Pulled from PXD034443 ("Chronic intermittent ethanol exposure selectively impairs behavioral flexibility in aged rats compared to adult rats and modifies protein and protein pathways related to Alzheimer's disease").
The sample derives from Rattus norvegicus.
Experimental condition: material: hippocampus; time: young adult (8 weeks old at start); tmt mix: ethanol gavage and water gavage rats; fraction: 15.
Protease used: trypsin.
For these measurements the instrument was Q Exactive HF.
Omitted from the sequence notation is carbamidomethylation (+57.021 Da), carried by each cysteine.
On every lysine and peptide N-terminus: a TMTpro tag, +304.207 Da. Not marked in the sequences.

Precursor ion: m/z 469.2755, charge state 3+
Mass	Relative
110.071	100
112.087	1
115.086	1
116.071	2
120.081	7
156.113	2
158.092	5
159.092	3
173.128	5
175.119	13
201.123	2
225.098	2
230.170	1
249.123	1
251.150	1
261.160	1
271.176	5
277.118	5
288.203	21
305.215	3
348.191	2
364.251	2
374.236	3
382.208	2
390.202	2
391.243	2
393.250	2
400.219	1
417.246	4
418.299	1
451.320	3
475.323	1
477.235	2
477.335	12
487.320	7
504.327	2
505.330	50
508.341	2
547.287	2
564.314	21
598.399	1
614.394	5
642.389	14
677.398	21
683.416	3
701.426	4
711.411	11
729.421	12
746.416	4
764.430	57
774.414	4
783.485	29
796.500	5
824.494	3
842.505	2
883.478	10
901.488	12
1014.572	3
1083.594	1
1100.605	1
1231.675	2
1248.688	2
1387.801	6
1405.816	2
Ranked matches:
#1 SLHSLFELR, probability 0.99
Modifications: only the fixed ones; Chemical formula: C58[13C]7H105N15[15N]2O17; Precursor mass error: -0.2 ppm; Share of listed intensity explained: 84%; Bonds covered: 8 of 8; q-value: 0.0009
Interpreted peaks:
110.071  Imm-H
764.430  y6
505.330  b2
677.398  y5
288.203  y2
564.314  y4
642.389  b3
175.119  y1
477.335  a2
901.488  y7
729.421  b4
711.411  b4-H2O
883.478  y7-H2O
487.320  b2-H2O
120.081  Imm-F
271.176  y2-NH3
614.394  a3
158.092  y1-NH3
173.128  int(SL-CO)
277.118  int(FE)
746.416  y6-H2O
417.246  y3
701.426  a4
824.494  b5-H2O
305.215  whole tag
1014.572  y8
201.123  int(SL)
225.098  int(HS)
547.287  y4-NH3
364.251  a1
348.191  int(SLF)
390.202  int(LFE)
477.235  int(SLFE)
1405.816  parent
842.505  b5
1100.605  b7-H2O
112.087  Imm-R-NH3
261.160  int(LF)
251.150  int(LH)
400.219  y3-NH3
249.123  int(FE-CO)